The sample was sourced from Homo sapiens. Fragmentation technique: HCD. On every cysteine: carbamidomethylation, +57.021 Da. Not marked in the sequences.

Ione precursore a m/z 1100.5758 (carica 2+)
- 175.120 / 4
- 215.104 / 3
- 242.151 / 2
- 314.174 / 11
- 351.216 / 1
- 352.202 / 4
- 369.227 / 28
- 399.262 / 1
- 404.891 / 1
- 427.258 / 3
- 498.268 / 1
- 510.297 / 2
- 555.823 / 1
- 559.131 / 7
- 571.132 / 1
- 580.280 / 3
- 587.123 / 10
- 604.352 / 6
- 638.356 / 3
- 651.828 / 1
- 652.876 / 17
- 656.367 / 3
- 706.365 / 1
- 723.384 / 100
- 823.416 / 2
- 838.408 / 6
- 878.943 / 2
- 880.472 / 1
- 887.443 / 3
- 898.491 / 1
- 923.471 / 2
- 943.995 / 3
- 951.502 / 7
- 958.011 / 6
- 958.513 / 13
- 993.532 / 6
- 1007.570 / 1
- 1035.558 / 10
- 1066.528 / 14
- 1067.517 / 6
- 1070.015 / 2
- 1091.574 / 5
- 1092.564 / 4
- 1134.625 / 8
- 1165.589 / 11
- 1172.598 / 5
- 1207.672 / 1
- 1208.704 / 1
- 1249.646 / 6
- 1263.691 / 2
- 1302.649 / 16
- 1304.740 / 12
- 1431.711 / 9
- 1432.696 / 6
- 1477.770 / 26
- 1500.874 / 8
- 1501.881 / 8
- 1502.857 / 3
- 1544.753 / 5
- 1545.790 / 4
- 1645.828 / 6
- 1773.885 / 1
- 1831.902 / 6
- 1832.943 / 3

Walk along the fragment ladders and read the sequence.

The precursor has m/z 1100.5758 and charge 2+, which gives a neutral mass of 2199.137 Da.

y ions read from the C-terminal end; the starting point is water plus a proton (19.018):
y1 175.120: +156.102 = R
y3 369.227: +194.107 = tentatively P + P
y4 498.268: +129.041 = E
y6 723.384: +225.116 = a gap, perhaps P + Q
y7 838.408: +115.024 = D
y8 951.502: +113.094 = L/I
y9 1066.528: +115.026 = D
y10 1165.589: +99.061 = V
y11 1302.649: +137.060 = H
y12 1431.711: +129.062 = E
y14 1645.828: +214.117 = a gap, perhaps L/I + T
y15 1773.885: +128.057 = Q
Whole peptide (MH+) minus the last y ion: 426.26 = a gap, left open

Reading from the N-terminal end, the b series starts at a proton (1.007):
b2 215.104: +214.097 = a gap, perhaps D + V
b3 314.174: +99.070 = V
b4 427.258: +113.084 = L/I
b6 656.367: +229.109 = a gap, perhaps Q + T
b8 898.491: +242.124 = a gap, perhaps E + L/I, or K + N
b9 1035.558: +137.067 = H
b10 1134.625: +99.067 = V
b11 1249.646: +115.021 = D
b13 1477.770: +228.124 = a gap, perhaps D + L/I, or E + V

Between the cleavages of b 656.367 and y 1645.828, by the precursor mass: 101.04 = T
Between the cleavages of b 656.367 and y 1431.711, by the precursor mass: 113.07 = L/I

Combined: [gap 214.097]VLQTLEHVDLD[gap 225.116]E[gap 194.107]R. These steps give only the mass of each gap. Any L could be I.

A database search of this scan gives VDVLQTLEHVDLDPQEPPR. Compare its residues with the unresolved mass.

214.097 = VD (calculated 214.095)
225.116 = PQ (calculated 225.111)
194.107 = PP (calculated 194.106)
The whole peptide comes to 2199.117 Da, against 2199.137 measured.

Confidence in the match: 99%
Peak assignments:
175.120: y1
369.227: y3
498.268: y4
723.384: y6
838.408: y7
951.502: y8
1066.528: y9
1165.589: y10
1302.649: y11
651.828: y11++
1431.711: y12
1544.753: y13
1645.828: y14
823.416: y14++
1773.885: y15
887.443: y15++
943.995: y16++
993.532: y17++
215.104: b2
314.174: b3
427.258: b4
656.367: b6
898.491: b8
1035.558: b9
1134.625: b10
1249.646: b11
1477.770: b13
1831.902: b16
351.216: y3-H2O
352.202: y3-NH3
706.365: y6-NH3
878.943: y15-NH3++
638.356: b6-H2O
880.472: b8-H2O
399.262: a4
1091.574: precursor-H2O++
242.151: internal-LQ